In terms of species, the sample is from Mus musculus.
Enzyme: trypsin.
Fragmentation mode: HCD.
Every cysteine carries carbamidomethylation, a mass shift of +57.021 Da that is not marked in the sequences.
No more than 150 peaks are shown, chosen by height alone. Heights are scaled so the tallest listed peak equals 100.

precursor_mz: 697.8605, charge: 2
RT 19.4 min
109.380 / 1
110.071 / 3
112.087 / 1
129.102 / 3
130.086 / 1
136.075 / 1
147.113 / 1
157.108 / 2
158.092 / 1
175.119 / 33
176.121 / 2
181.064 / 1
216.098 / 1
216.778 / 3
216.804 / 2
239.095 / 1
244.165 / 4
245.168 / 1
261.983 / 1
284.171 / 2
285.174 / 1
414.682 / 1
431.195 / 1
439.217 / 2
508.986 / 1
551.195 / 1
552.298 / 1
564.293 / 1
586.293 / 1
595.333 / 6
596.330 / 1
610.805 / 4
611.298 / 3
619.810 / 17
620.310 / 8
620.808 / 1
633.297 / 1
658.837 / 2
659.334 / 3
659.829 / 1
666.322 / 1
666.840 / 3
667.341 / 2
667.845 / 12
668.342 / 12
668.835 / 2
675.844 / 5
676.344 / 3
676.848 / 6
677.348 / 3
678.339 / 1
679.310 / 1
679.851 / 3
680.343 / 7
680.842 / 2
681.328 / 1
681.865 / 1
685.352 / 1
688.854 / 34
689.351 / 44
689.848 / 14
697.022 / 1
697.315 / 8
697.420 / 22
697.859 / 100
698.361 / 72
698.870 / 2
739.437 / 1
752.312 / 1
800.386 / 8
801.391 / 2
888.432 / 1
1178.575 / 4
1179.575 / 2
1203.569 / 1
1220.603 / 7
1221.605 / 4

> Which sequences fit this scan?
RTAQEVDTYRR, fairly confident

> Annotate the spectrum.
112.087 immonium R-NH3 | 136.075 immonium Y | 157.108 y1-H2O+ | 158.092 y1-NH3+ | 175.119 y1+ | 176.121 y1+ M+1 | 586.293 b5+ | 595.333 y4+ | 610.805 b10++ | 611.298 y10-NH3++ | 619.810 y10++ | 620.310 y10++ M+1 | 620.808 y10++ M+2 | 688.854 prec-H2O++ | 689.351 prec-NH3++ | 689.848 prec-NH3++ M+1 | 697.859 prec++ | 698.361 prec++ M+1 | 800.386 b7+ | 801.391 b7+ M+1 | 1203.569 b10-NH3+ | 1220.603 b10+ | 1221.605 b10+ M+1